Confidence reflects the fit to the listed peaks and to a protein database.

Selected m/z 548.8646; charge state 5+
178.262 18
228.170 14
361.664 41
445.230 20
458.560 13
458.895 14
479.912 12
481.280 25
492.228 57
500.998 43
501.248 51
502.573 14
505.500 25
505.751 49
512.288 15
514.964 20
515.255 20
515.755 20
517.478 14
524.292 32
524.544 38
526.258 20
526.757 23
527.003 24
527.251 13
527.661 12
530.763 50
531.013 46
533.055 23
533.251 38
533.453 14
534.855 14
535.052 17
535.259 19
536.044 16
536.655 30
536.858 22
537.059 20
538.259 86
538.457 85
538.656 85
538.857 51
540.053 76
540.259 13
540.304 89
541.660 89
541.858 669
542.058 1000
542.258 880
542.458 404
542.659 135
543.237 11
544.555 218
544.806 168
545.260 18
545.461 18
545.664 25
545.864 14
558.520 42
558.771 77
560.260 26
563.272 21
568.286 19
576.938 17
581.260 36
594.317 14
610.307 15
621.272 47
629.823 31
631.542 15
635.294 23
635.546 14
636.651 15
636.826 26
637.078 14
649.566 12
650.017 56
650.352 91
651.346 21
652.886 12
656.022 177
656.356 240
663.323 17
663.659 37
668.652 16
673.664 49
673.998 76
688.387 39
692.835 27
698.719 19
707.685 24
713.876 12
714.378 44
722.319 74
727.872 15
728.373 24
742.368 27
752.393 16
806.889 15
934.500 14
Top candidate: ALKEGSRDSADKDMVVSTQTEEKSE - 90%
Mods: none | Precursor mass error: -0.1 ppm | Share of listed intensity explained: 8% | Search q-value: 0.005 | Protein: Uncharacterized protein (CHLRE_07g352850v5, A8IUC3) | Location: 74-98 | Residues the ladder does not order: A1-K12, M14-V15, S17-Q19, E22-E25
Fragment annotation:
492.228: y4
621.272: y5
722.319: y6
361.664: y6²⁺
629.823: b12²⁺
458.560: b13³⁺
535.259: b15³⁺
568.286: b16³⁺
673.664: b19³⁺
560.260: y10-H2O²⁺
481.280: b5-H2O
545.260: prec-H2O⁵⁺
545.461: prec-NH3⁵⁺
458.895: b13³⁺+i
545.664: prec-NH3⁵⁺+i
545.864: prec-NH3⁵⁺+2i
673.998: b19³⁺+i

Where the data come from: Species: Chlamydomonas reinhardtii. Conditions of this sample: run type: fraction series; strain: UTEX 90; material: whole-cell native extract; treatment: DSSO crosslinking (0.5 mM, 1 hour); extract: size exclusion chromatography fraction of native extract; fraction: SEC fraction 15. Proteins were subjected to digestion with chymotrypsin. The measurements used Orbitrap Fusion Lumos as the mass spectrometer and CID for fragmentation.